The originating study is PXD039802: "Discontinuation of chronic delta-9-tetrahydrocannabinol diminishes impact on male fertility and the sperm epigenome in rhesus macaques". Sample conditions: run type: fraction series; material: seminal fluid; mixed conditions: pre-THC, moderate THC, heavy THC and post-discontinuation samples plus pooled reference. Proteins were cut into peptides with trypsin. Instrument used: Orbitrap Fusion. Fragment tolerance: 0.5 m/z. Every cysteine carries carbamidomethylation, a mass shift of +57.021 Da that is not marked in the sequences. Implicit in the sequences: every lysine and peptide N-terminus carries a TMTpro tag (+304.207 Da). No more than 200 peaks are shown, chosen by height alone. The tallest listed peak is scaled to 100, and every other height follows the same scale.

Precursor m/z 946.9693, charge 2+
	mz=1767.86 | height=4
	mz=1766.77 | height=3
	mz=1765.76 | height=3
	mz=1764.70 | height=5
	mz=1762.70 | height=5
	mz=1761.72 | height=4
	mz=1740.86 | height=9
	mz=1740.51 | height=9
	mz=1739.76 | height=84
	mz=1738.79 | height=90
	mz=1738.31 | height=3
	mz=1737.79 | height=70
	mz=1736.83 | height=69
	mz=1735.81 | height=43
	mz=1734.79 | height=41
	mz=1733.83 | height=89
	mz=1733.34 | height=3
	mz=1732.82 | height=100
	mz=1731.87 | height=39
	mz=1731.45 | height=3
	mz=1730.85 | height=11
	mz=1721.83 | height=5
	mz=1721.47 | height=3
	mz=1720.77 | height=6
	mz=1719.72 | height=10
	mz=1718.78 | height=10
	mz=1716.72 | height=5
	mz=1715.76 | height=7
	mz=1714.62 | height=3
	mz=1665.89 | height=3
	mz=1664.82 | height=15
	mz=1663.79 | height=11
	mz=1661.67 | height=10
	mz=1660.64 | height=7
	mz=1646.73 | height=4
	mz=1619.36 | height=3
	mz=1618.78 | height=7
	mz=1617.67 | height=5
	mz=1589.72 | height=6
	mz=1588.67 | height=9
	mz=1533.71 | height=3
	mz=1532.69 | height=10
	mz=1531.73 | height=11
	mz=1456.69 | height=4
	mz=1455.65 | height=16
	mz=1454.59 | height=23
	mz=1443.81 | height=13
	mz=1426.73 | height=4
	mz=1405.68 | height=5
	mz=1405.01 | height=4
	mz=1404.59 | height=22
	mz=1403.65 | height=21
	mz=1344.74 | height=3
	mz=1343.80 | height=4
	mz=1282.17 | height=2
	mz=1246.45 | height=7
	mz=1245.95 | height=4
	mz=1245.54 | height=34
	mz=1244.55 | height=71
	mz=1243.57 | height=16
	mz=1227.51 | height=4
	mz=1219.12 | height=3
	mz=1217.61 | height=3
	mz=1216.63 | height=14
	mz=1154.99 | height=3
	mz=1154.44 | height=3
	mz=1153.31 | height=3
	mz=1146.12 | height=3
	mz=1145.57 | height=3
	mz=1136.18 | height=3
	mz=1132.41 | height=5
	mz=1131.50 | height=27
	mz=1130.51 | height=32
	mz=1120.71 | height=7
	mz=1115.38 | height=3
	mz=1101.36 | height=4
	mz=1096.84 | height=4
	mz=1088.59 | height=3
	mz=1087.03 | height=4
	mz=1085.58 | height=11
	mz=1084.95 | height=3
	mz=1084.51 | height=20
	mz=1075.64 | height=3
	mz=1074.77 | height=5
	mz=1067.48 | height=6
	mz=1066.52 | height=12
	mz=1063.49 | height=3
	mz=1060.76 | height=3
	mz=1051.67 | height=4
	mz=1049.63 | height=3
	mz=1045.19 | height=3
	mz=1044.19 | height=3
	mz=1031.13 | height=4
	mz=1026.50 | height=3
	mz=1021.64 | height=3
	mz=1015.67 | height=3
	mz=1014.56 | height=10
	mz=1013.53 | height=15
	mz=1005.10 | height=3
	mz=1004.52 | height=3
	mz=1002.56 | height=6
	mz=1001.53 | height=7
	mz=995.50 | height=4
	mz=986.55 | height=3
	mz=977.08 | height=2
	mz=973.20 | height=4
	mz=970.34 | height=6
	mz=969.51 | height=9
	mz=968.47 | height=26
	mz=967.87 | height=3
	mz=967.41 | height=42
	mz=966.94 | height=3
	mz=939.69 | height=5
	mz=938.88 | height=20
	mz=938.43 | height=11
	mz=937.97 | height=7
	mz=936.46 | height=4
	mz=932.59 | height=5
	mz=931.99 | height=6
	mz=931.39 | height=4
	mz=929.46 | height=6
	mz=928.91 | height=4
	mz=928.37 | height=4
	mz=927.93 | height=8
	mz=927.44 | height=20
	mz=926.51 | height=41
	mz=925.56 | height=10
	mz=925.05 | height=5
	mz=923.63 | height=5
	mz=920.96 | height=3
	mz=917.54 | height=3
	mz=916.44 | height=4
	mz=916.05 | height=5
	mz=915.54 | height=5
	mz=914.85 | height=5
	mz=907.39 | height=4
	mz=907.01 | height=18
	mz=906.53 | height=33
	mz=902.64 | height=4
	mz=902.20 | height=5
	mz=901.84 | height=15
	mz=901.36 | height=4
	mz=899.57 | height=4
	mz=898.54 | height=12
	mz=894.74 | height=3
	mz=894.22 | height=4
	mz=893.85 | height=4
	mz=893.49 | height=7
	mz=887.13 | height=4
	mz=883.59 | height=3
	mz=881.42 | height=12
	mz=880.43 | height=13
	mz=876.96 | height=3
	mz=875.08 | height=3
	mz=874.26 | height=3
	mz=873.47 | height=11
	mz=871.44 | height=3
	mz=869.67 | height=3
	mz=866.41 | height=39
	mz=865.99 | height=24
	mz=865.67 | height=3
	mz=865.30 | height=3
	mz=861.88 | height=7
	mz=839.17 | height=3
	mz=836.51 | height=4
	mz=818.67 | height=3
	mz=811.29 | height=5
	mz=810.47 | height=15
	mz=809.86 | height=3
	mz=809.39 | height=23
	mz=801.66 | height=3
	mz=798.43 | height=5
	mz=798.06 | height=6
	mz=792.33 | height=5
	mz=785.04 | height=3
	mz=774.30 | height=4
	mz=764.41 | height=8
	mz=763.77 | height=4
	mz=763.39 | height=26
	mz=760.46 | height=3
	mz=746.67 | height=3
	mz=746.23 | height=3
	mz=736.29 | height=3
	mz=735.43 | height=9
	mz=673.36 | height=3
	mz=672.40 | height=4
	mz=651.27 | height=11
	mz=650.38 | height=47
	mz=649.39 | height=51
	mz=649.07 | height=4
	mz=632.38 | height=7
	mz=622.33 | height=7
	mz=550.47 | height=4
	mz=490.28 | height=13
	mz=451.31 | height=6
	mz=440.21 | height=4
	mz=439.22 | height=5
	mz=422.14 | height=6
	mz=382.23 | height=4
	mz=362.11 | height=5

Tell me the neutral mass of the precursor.
The expression (m/z − 1.00728) × 2 evaluates to 1891.924 Da.

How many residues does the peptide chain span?
It has 13 residues.

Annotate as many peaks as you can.
y3 +YTR = 439.22, y5 +PI = 649.39, y6 +C = 809.39, y7 +A = 880.43, y8 +S = 967.41, y9 +Y = 1130.51, y10 +L = 1243.57, y11 +C = 1403.65, y12 +Q = 1531.73, b2 +GQ = 490.28, b4 +CL = 763.39, b5 +Y = 926.51, b6 +S = 1013.53, b7 +A = 1084.51, b8 +C = 1244.55, b10 +PI = 1454.59, b11 +Y = 1617.67, b12 +T = 1718.78, y3-17 = 422.14, y6-17 = 792.33, b6-18 = 995.50, b7-18 = 1066.52, b8-17 = 1227.51, a4 = 735.43, a5 = 898.54, b5 M+1 = 927.44, b6 M+1 = 1014.56, y9 M+1 = 1131.50, b8 M+1 = 1245.54, y11 M+1 = 1404.59, b10 M+1 = 1455.65, y12 M+1 = 1532.69, b12 M+1 = 1719.72

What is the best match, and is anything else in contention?
GQCLYSACPIYTR 99%